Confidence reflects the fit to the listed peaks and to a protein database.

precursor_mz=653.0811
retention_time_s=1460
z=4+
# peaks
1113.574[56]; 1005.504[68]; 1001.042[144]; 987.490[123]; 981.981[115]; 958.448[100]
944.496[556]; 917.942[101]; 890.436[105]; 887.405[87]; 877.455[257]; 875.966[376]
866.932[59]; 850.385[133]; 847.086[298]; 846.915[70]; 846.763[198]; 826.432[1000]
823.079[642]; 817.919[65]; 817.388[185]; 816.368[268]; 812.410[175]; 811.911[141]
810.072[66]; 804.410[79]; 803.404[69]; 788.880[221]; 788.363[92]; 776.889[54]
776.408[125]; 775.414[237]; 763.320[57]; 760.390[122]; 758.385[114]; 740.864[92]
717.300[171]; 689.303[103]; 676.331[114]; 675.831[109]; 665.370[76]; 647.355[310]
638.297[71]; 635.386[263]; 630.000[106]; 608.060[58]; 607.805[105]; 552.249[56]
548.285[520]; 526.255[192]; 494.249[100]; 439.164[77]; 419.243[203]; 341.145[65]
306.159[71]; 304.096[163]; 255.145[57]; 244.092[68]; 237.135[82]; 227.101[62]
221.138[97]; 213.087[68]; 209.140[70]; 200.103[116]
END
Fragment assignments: 306.159 y2 +MR; 419.243 y3 +I; 548.285 y4 +E; 647.355 y5 +V; 775.414 y6 +Q; 890.436 y7 +D; 987.490 y8 +P; 494.249 y8 2+; 826.432 y15 2+; 875.966 y16 2+ +V; 944.496 y17 2+ +H; 630.000 y17 3+; 1001.042 y18 2+ +L; 760.390 y20 3+ +DY; 823.079 y22 3+ +GM; 846.763 y23 3+ +A; 200.103 b3 +AAG; 958.448 b9; 811.911 b16 2+; 917.942 b18 2+ +PD; 981.981 b19 2+ +Q; 758.385 y6-NH3; 817.919 y15-NH3 2+; 675.831 b13-NH3 2+; 803.404 b16-NH3 2+; 209.140 HV-CO internal; 213.087 PD internal; 237.135 HV internal; 244.092 DQ internal; 304.096 GMD internal; 341.145 PDQ internal; 676.331 b13-NH3 2+ iso1; 812.410 b16 2+ iso1
Possible sequences:
1. AAGMDYLHVPVRGGPTPDQVEIMR | firm, 99%
Mods: none | Elemental formula: C113H181N33O34S2 | Error: +2.4 ppm | Share of listed intensity explained: 64% | Bond coverage: 15 of 23 | Source protein: Phosphatase (CCNA_00973, A0A0H3C6T6) | Taxon: Caulobacter vibrioides | Measured neutral mass: 2608.295 Da

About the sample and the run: The sample derives from Caulobacter vibrioides NA1000. The study examines three hipBA toxin-antitoxin modules in Caulobacter crescentus and their role in antibiotic persistence and phosphorylation of aminoacyl-tRNA synthetases. These runs are an initial phosphoproteome of unstressed wild-type NA1000 in exponential growth, analysed as strong cation exchange fractions enriched for phosphopeptides. Conditions of this sample: strain: NA1000; material: cells; genotype: wild type; time: exponential phase; medium: PYE; extract: SCX fraction, IMAC phosphopeptide enrichment. Digest: trypsin. The instrument was Q Exactive, and the fragmentation method was HCD.